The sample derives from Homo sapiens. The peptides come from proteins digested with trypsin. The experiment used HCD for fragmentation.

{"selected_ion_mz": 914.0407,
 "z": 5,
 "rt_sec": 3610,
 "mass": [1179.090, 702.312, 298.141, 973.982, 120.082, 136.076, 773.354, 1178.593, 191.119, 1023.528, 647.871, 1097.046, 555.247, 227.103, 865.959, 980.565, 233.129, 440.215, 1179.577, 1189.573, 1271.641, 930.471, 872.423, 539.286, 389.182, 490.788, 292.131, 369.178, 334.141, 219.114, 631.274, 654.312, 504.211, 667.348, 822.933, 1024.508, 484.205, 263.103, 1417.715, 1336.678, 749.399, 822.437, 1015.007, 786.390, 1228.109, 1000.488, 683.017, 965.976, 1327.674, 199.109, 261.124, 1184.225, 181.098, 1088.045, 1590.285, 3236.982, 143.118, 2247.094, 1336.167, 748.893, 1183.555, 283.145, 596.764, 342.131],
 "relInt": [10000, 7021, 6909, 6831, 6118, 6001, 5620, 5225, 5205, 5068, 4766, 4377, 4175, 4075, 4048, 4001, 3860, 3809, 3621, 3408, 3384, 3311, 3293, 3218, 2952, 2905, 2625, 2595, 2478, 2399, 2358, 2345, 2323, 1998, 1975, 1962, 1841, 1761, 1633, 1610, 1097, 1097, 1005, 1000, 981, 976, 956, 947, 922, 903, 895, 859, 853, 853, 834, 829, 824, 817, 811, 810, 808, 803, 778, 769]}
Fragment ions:
y8 980.565
y8²⁺ 490.788
y11²⁺ +AKD 647.871
y13²⁺ +SD 748.893
y14²⁺ +F 822.437
y15²⁺ +S 865.959
y16²⁺ +E 930.471
y17²⁺ +S 973.982
y18²⁺ +V 1023.528
y19²⁺ +F 1097.046
y20²⁺ +Y 1178.593
y21²⁺ +V 1228.109
y22²⁺ +S 1271.641
b2 +AF 219.114
b3 +D 334.141
b6 +PEA 631.274
b7 +A 702.312
b8 +A 773.354
b9 +V 872.423
b10 +Q 1000.488
y5-H2O²⁺ 283.145
y9-H2O²⁺ 539.286
y18-NH3²⁺ 1015.007
y19-H2O²⁺ 1088.045
a2 191.119
int PE-CO 199.109
int PE 227.103
int PY-CO 233.129
int PY 261.124
int FD 263.103
int YQ 292.131
int PEA 298.141
int DPE 342.131
int PEAA 369.178
int QPY 389.182
int PEAAA 440.215
int PYQD 504.211
immonium F 120.082
immonium Y 136.076
y13²⁺ 13C 749.399
y14²⁺ 13C 822.933
y20²⁺ 13C 1179.090
Proposed peptide: AFDPEAAAVQPYQDQTYQSVYFVSESFSDAKDKLRSYASR picked at isotope +1
Chance of being right: 85%
Modifications: none
Elemental formula: C204H298N52O68
Intensity explained: 81%
Bonds covered: 19 of 39
Protein: Tyrosine 3-monooxygenase (TH, P07101)
Taxon: Homo sapiens
Measured neutral mass: 4565.167 Da (M+1 peak)